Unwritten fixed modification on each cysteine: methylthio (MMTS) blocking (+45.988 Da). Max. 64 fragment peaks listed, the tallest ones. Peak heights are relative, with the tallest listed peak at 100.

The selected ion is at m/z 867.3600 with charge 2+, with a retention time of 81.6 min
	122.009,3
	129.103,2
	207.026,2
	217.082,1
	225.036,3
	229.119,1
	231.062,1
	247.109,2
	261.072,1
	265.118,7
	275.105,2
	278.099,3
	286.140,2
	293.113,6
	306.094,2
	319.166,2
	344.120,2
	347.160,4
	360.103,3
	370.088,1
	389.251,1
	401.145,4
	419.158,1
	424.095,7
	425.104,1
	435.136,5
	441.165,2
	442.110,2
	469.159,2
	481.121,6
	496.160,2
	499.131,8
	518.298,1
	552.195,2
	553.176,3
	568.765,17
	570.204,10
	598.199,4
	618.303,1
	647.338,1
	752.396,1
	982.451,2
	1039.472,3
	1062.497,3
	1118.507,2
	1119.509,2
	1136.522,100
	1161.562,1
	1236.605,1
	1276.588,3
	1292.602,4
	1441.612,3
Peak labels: 389.251: y3+, 518.298: y4+, 647.338: y5+, 982.451: y8+, 1039.472: y9+, 1136.522: y10+, 568.765: y10++, 618.303: y11++, 1292.602: y12+, 1441.612: y13+, 293.113: b2+, 442.110: b3+, 499.131: b4+, 598.199: b5+, 1118.507: y10-H2O+, 1119.509: y10-NH3+, 275.105: b2-H2O+, 424.095: b3-H2O+, 481.121: b4-H2O+, 265.118: a2+, 570.204: a5+, 207.026: internal CG, 306.094: internal CGV, 370.088: internal YCG, 469.159: internal YCGV
Candidate peptides:
#1 EYCGVPGDGYEELTR - confident
Precursor error: -1.1 ppm
Bond coverage: 9 of 14
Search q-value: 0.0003
Observed mass: 1732.705 Da
Probably co-isolated: DDEVDVDGTVEEDLGK, charge 2, m/z 867.88; its peaks: 231.062: b2+, 360.103: b3+, 1062.497: y10+, 1161.562: y11+, 1276.588: y12+

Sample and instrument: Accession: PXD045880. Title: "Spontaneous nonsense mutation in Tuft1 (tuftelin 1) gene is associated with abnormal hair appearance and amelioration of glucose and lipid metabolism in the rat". The biological source of the sample is Rattus norvegicus. The sample: strain: BXH6 recombinant inbred; material: liver; genotype: Tuft1 nonsense mutant. Proteins were subjected to digestion with trypsin. Data were collected with HCD fragmentation on Orbitrap Exploris 480.